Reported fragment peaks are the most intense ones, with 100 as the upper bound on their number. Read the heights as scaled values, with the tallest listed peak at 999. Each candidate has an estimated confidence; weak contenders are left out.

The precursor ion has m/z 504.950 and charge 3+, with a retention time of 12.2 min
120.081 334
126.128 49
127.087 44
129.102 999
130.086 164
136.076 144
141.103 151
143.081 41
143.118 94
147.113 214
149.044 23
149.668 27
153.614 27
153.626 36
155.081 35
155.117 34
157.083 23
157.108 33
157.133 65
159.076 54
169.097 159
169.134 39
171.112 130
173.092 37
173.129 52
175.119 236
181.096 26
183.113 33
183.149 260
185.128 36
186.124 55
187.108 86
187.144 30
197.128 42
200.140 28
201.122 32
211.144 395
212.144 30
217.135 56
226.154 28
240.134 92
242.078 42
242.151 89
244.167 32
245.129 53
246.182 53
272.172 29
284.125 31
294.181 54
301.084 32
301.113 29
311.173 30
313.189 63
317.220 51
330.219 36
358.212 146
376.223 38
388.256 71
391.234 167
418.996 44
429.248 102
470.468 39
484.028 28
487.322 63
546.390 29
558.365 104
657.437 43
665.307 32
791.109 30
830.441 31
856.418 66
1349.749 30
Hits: {"AAKSAPAGSDVAVAAVK": "99%"}
Chemical formula: C65H113N19O22; Monoisotopic mass: 1511.8308 Da; Intensity explained: 36%; Measured neutral mass: 1511.828 Da
Peak labels:
* 147.113 = y1
* 246.182 = y2
* 317.220 = y3
* 388.256 = y4
* 487.322 = y5
* 244.167 = y5^2+
* 558.365 = y6
* 657.437 = y7
* 143.081 = b2
* 358.212 = b4
* 429.248 = b5
* 856.418 = b10
* 129.102 = y1-H2O
* 130.086 = y1-NH3
* 127.087 = b3-H2O^2+

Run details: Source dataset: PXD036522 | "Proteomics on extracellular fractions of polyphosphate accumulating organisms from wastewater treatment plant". Sample conditions: organism: polyphosphate accumulating organism enrichment (Ca. Accumulibacter, Dechloromonas); material: extracellular polymeric substances of enrichment biomass; treatment: 13C-acetate labelling; medium: mineral medium with acetate and yeast extract; setting: anaerobic-aerobic sequencing batch reactor, end of aerobic phase; extract: alkaline EPS extraction (0.1 M NaOH, 80 °C). Peptides were produced with trypsin as the protease. Run on Q Exactive, fragmented with HCD.